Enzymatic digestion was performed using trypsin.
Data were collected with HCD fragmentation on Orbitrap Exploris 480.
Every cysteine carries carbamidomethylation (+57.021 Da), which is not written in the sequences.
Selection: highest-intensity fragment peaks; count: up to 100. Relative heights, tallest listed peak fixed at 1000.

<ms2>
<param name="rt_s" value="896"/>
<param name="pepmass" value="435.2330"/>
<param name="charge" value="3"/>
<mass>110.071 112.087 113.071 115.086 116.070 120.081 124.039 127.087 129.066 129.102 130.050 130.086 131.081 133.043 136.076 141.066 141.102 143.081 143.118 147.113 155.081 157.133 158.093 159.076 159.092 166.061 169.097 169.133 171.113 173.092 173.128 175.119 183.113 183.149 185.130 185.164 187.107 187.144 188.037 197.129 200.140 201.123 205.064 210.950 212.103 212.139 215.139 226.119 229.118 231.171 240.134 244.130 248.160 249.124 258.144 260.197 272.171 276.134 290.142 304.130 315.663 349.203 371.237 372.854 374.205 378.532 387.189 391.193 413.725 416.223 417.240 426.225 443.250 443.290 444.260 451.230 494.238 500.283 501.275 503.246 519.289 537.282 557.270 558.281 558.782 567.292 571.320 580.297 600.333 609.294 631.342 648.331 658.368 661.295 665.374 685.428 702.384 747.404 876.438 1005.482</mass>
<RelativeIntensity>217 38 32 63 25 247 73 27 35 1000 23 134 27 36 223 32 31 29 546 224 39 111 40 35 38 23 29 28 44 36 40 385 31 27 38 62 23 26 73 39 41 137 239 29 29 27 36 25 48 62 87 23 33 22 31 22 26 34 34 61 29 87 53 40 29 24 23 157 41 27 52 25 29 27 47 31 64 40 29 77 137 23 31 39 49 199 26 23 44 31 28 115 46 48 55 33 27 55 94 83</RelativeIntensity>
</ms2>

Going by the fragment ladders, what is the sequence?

A precursor at m/z 435.2330 with charge 3+ means a neutral mass of 1302.677 Da.

y ladder from the C-terminus, baseline water + proton = 19.018:
y1 175.119: +156.101 = R
y2 290.142: +115.023 = D
y3 391.193: +101.051 = T
y4 519.289: +128.096 = K
y5 648.331: +129.042 = E
y6 747.404: +99.073 = V
y7 876.438: +129.034 = E
y8 1005.482: +129.044 = E
Step from the final y ion to the whole peptide (MH+): 298.20 = residues left unassigned

Result: (298.20 Da)EEVEKTDR, incomplete where a mass is shown.

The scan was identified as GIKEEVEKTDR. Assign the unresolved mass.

298.20: GIK, 298.200 by calculation
Peptide mass: 1302.678 Da (calculated).

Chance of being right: 99%
Annotation: 112.09 [imm(R-NH3)]; 141.10 [b3-H2O 2+]; 143.12 [a2]; 158.09 [y1-NH3]; 171.11 [b2]; 175.12 [y1]; 290.14 [y2]; 315.66 [y5-H2O 2+]; 374.21 [y6 2+]; 378.53 [y9 3+]; 387.19 [KEE internal]; 391.19 [y3]; 416.22 [y10 3+]; 494.24 [y8-H2O 2+]; 501.28 [y4-H2O]; 503.25 [y8 2+]; 519.29 [y4]; 558.78 [y9-NH3 2+]; 567.29 [y9 2+]; 648.33 [y5]; 747.40 [y6]; 876.44 [y7]; 1005.48 [y8]